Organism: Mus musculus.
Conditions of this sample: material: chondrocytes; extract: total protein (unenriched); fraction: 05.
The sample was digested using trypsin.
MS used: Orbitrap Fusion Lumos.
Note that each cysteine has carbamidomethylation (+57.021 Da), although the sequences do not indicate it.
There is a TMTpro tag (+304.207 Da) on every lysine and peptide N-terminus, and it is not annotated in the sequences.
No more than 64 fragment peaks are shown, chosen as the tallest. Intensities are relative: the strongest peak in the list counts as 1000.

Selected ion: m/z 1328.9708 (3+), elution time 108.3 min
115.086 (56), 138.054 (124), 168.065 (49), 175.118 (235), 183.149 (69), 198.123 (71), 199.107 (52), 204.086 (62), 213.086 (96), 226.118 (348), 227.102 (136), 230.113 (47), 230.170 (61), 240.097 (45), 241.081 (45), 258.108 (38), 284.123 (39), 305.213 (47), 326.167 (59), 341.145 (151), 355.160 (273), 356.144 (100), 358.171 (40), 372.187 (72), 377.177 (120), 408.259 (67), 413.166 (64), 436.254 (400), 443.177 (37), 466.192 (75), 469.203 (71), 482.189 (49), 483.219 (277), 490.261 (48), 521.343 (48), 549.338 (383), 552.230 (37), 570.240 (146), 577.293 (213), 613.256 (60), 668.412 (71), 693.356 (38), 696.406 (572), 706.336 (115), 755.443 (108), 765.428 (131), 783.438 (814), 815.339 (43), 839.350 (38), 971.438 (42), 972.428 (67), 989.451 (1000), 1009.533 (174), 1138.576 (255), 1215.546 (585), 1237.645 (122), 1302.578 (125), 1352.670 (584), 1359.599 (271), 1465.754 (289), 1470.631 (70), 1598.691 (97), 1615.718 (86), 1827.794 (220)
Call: MLFSPEEVDLPQEQPLPDQQGSPEPGEESLSDR - 99%
Elemental formula: C165[13C]7H267N41[15N]2O63S | Error: -0.0 ppm | Backbone bonds with an ion: 20 of 32 | From protein: Prolyl 3-hydroxylase 1 (P3h1, Q3V1T4) | Taxon: Mus musculus
Matched peaks:
989.451 → y9
783.438 → b4
1215.546 → y11
1352.670 → b9
696.406 → b3
436.254 → b1
549.338 → b2
226.118 → internal PQ
1465.754 → b10
483.219 → internal PQEQ
355.160 → internal PQE
1359.599 → y13
1138.576 → b7
175.118 → y1
1827.794 → y17
577.293 → y5
1009.533 → b6
341.145 → internal PDQ
570.240 → internal PEEVD
227.102 → internal PE
765.428 → b4-H2O
1302.578 → y12
1237.645 → b8
377.177 → y3
706.336 → y6
755.443 → a4
356.144 → internal PEE
1598.691 → y15-NH3
213.086 → internal PD
1615.718 → y15
668.412 → a3
198.123 → internal PQ-CO
469.203 → internal PDQQ
1470.631 → y14-NH3
408.259 → a1
972.428 → y9-NH3
413.166 → internal EPGE
613.256 → internal PDQQGS
199.107 → internal PE-CO
521.343 → a2
490.261 → y4
230.113 → internal QE-CO
305.213 → whole tag
240.097 → internal QE-H2O
971.438 → y9-H2O
284.123 → internal EPG
693.356 → internal PQEQPL
258.108 → internal QE
443.177 → internal SPEE